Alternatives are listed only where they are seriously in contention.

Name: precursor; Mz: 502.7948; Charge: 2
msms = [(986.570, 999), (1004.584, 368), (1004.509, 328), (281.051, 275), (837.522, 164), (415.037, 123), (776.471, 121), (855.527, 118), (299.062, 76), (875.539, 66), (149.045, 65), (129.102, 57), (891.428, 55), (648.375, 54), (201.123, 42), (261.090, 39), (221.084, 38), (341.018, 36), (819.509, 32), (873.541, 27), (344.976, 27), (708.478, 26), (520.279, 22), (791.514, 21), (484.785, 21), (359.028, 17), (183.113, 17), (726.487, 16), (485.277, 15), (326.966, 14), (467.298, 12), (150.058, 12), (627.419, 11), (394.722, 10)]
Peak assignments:
150.058,y_1 +M
520.279,y_4 +KLE
648.375,y_5 +K
776.471,y_6 +K
875.539,y_7 +V
726.487,b_6
855.527,b_7 +E
261.090,y_2-H2O
467.298,b_4-H2O
708.478,b_6-H2O
837.522,b_7-H2O
201.123,a_2
1004.584,prec
Best hit: EVKKKLEM (99%)
Formula: C44H81N11O13S; Monoisotopic mass: 1003.5736 Da; Share of listed intensity explained: 32%; Cleavages seen: 6 of 7; Observed mass: 1003.575 Da; Order taken from the database: K5-L6

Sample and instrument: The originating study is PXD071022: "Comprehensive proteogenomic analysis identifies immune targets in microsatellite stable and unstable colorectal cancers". The sample was taken from Homo sapiens. Conditions of this sample: material: primary tumor tissue (colon); clinical group: colorectal signet ring cell carcinoma; extract: HLA class I peptides (W6/32 immunoprecipitation). Enzyme: none (no digestion step). The spectra were recorded on Orbitrap Ascend.